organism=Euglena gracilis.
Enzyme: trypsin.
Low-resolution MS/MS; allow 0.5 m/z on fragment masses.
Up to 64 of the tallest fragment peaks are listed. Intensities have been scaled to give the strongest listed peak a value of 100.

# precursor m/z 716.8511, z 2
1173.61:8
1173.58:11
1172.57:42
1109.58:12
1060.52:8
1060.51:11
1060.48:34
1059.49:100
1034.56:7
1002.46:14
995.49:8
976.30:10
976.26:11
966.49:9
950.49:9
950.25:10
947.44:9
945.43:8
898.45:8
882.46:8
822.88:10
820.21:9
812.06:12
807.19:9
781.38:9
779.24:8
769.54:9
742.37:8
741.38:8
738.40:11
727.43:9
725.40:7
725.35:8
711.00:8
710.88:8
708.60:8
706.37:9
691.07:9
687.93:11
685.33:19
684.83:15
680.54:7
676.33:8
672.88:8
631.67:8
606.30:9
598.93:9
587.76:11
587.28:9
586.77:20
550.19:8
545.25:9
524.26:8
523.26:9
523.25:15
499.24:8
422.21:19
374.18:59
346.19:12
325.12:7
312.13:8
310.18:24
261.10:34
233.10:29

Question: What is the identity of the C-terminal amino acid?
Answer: Lysine (K)

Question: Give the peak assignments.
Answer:
* 1059.49 = y10
* 374.18 = b3
* 1172.57 = y11
* 1060.48 = y10 iso1
* 261.10 = b2
* 233.10 = a2
* 586.77 = y11 2+
* 422.21 = y3
* 523.25 = y4
* 1002.46 = y9
* 346.19 = a3
* 1173.58 = y11 iso1
* 545.25 = b6
* 945.43 = y8
* 741.38 = y6
* 882.46 = a9

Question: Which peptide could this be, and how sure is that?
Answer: M(+15.99)IIGGGM(+15.99)AFTFQK (very high, 99%)